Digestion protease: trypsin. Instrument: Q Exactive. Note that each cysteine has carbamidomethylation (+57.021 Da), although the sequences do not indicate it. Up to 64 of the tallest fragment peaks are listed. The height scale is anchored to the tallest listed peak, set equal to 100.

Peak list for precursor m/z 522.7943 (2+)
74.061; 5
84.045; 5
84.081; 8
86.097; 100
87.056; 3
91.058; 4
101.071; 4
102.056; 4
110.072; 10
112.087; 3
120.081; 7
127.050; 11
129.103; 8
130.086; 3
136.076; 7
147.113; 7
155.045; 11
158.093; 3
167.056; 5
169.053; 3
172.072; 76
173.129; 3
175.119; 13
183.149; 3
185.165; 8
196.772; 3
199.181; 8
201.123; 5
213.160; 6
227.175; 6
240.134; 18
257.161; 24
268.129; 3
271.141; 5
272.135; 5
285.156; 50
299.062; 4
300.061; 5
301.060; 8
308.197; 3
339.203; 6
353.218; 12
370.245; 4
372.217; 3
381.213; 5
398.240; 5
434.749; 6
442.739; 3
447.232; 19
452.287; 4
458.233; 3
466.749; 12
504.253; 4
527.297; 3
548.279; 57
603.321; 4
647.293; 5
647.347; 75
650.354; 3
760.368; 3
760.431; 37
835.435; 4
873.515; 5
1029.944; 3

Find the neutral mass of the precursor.
Neutral mass: 1043.574 Da; formula: (m/z − 1.00728) × 2.

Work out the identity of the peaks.
175.12 is y1+ +R | 447.23 is y4+ +GTN | 548.28 is y5+ +T | 647.35 is y6+ +V | 760.43 is y7+ +L | 873.52 is y8+ +I | 172.07 is b2+ +GN | 285.16 is b3+ +I | 398.24 is b4+ +L | 158.09 is y1-NH3+ | 272.14 is y2-NH3+ | 155.05 is b2-NH3+ | 268.13 is b3-NH3+ | 381.21 is b4-NH3+ | 257.16 is a3+ | 370.25 is a4+ | 173.13 is internal VT-CO | 185.17 is internal LV-CO | 199.18 is internal IL-CO | 201.12 is internal VT | 213.16 is internal LV | 227.18 is internal IL | 74.06 is T immonium | 86.10 is L/I immonium | 87.06 is N immonium | 112.09 is R-NH3 immonium

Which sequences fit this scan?
GNILVTGTNR
Est. probability: 0.99

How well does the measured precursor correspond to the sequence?
The expected m/z is 522.7935, making the error +1.6 ppm.